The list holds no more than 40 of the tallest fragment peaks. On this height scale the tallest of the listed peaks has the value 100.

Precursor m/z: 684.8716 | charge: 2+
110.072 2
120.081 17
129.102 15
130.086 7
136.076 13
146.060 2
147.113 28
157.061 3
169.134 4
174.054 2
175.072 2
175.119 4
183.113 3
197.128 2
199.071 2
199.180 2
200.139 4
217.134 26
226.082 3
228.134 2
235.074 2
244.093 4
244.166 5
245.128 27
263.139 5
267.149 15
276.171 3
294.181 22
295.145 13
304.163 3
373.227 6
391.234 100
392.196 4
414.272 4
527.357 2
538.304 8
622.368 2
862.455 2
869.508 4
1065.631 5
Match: SSEPVNDILGPIK
Chance of being right: 90%
Modifications: none; Molecular formula: C60H101N15O21; Error: -0.7 ppm; Intensity explained: 18%; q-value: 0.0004; From protein: SFRICE_004433 (SFRICE_004433, A0A2H1VLC8); Protein positions: 1583-1595; Observed mass: 1367.729 Da; Stretches of unproven order: P4-V5, N6-I8, G10-I12
What each peak is: 129.102 = y1-H2O; 130.086 = y1-NH3; 147.113 = y1; 157.061 = b2-H2O; 175.072 = b2; 414.272 = y4; 527.357 = y5; 869.508 = y8; 1065.631 = y10

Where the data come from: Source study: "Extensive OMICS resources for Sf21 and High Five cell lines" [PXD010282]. The study covers Spodoptera frugiperda and Trichoplusia ni. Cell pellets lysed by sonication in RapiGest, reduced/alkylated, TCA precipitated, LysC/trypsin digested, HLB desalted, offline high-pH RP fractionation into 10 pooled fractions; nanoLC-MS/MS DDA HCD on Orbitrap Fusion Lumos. Sample conditions: strain: Sf21; material: cells; extract: tryptic peptides, high pH reversed-phase prefractionated; method: MaxQuant Andromeda peak list, HCD FTMS. Proteins were subjected to digestion with trypsin. Where isotope peaks gave a fragment's charge, it was converted to its singly charged m/z.